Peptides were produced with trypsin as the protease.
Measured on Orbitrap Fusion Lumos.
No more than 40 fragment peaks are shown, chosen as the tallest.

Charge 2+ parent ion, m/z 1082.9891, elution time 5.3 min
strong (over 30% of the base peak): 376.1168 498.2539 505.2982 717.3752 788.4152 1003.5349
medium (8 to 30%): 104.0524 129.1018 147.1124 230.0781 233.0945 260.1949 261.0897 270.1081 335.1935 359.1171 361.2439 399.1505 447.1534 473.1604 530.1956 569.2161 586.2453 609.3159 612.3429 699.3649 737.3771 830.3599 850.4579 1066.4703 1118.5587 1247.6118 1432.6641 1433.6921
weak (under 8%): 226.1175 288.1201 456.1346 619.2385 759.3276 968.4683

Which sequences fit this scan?
MEDATANGQEDSKAPDGSTLK
Conf.: 99%

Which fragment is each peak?
147.1124 [y1], 260.1949 [y2], 361.2439 [y3], 505.2982 [y5], 717.3752 [y7], 788.4152 [y8], 1003.5349 [y10], 1118.5587 [y11], 1247.6118 [y12], 261.0897 [b2], 376.1168 [b3], 447.1534 [b4], 619.2385 [b6], 129.1018 [y1-H2O], 699.3649 [y7-H2O], 530.1956 [b5-H2O], 233.0945 [a2], 270.1081 [internal-PDG], 288.1201 [internal-DAT], 104.0524 [imm(M)]

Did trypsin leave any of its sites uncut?
Cleavage was missed after K13, for a total of 1.

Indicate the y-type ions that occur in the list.
y1, y2, y3, y5, y7, y8, y10, y11 and y12.

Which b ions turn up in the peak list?
b2, b3, b4 and b6.

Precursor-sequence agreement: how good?
Theoretical m/z = 1082.9868, thus error = +2.1 ppm.